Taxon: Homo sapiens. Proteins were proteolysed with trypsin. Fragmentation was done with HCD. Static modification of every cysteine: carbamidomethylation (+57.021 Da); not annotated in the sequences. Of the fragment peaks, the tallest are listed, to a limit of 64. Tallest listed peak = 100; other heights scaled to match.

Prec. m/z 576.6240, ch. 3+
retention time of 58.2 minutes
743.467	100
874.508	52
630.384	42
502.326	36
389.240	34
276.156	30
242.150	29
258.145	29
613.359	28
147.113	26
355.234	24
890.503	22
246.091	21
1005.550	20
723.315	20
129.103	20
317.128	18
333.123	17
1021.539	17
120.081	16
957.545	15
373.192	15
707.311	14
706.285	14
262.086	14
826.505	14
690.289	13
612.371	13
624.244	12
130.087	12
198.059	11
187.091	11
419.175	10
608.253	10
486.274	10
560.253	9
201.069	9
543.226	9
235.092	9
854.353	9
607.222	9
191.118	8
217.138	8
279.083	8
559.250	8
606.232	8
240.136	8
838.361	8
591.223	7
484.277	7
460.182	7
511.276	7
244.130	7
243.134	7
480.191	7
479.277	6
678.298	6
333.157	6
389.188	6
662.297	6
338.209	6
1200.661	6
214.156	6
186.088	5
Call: M[Oxidation]NAFSGVMMLQLLEK - almost certain
PTMs: oxidation on M1
Elemental formula: C75H126N18O22S3
Calculated monoisotopic mass: 1726.8456 Da
Mass error: +2.6 ppm
Backbone bonds with an ion: 12 of 14
Species: Homo sapiens
Observed mass: 1726.850 Da
Marked peaks: 120.08 = F immonium; 129.10 = y1-18; 130.09 = y1-17; 147.11 = y1; 186.09 = internal NA; 214.16 = internal LQ-28; 242.15 = internal LQ; 243.13 = internal LE; 244.13 = internal SGV; 258.15 = y2-18; 262.09 = b2; 276.16 = y2; 333.12 = b3; 333.16 = internal NAF; 355.23 = internal LQL; 373.19 = internal MLQ; 389.24 = y3; 480.19 = b4; 484.28 = internal QLLE; 486.27 = internal MLQL; 502.33 = y4; 606.23 = b6-18; 607.22 = b6-17; 612.37 = y5-18; 613.36 = y5-17; 624.24 = b6; 630.38 = y5; 706.29 = b7-17; 723.32 = b7; 743.47 = y6; 854.35 = b8; 874.51 = y7; 1005.55 = y8